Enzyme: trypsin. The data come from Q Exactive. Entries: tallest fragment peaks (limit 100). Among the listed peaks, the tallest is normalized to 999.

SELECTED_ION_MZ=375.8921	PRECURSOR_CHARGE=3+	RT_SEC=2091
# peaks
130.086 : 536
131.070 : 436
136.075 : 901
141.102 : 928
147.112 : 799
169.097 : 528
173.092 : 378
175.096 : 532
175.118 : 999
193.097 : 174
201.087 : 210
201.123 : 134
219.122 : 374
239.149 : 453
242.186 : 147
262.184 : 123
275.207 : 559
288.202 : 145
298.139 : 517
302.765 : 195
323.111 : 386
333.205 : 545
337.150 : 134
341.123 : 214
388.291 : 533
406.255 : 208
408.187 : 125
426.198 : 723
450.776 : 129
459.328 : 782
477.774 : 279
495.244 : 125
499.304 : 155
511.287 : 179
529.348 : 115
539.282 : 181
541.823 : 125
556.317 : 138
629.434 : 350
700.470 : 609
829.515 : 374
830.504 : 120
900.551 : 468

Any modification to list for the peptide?
No, there is none to report.

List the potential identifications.
GAPAEAGLALKK (high)

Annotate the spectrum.
147.112: y1+
275.207: y2+
388.291: y3+
459.328: y4+
629.434: y6+
700.470: y7+
829.515: y8+
900.551: y9+
450.776: y9++
499.304: y10++
333.205: y10+++
426.198: b5+
130.086: y1-NH3+
406.255: y8-H2O++
408.187: b5-H2O+
298.139: PAE internal
539.282: PAEAGL internal